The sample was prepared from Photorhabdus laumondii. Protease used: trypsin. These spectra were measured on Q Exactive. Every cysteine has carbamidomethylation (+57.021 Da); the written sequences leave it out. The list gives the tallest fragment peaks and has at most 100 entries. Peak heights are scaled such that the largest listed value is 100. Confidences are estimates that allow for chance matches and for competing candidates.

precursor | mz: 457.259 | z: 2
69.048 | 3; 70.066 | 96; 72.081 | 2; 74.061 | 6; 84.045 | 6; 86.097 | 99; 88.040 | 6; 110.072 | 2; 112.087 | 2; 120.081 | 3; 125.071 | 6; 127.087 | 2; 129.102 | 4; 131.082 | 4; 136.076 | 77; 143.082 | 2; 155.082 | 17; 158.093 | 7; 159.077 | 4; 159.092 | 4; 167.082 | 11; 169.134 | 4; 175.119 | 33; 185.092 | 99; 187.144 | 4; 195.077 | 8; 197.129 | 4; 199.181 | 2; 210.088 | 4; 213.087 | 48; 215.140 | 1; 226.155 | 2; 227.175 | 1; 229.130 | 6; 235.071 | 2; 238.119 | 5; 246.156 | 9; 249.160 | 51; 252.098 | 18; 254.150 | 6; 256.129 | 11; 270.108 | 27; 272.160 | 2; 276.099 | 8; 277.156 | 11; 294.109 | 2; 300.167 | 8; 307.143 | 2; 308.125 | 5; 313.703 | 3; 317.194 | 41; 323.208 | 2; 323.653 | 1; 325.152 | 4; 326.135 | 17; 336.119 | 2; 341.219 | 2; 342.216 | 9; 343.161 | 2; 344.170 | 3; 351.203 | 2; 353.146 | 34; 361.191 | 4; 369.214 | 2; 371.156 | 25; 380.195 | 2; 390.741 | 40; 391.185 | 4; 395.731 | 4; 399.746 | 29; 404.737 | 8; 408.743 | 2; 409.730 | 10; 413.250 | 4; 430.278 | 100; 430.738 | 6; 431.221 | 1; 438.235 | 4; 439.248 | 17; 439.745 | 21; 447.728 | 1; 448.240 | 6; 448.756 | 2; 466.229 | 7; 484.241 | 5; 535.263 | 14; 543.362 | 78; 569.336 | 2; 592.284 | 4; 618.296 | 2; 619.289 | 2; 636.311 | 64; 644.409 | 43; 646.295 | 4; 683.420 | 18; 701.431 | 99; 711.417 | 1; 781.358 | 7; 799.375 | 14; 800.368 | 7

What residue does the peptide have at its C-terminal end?
Arginine (R)

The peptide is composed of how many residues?
Its length is 9 residues.

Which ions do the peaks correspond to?
y1+ +R: 175.119
y2+ +A: 246.156
y3+ +A: 317.194
y4+ +I: 430.278
y5+ +I: 543.362
y6+ +T: 644.409
y7+ +G: 701.431
y8++ +P: 399.746
b2+ +DP: 213.087
b3+ +G: 270.108
b4+ +T: 371.156
b5+ +I: 484.241
y1-NH3+: 158.093
y2-NH3+: 229.130
y3-NH3+: 300.167
y4-NH3+: 413.250
y6-H2O++: 313.703
y7-H2O+: 683.420
y7-H2O++: 342.216
y8-H2O++: 390.741
b2-H2O+: 195.077
b3-H2O+: 252.098
b4-H2O+: 353.146
b5-H2O+: 466.229
a1+: 88.040
a2+: 185.092
a4+: 343.161
PG-CO internal: 127.087
GT-CO internal: 131.082
AA internal: 143.082
PG internal: 155.082
GT internal: 159.077
TI-CO internal: 187.144
TI-H2O internal: 197.129
II-CO internal: 199.181
TI internal: 215.140
II internal: 227.175
PGT-H2O internal: 238.119
GTI-H2O internal: 254.150
PGT internal: 256.129
GTI internal: 272.160
PGTI internal: 369.214
Imm-P: 70.066
Imm-T: 74.061
Imm-L/I: 86.097
Imm-R-NH3: 112.087

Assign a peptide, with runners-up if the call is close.
DPGTIIAAR, confident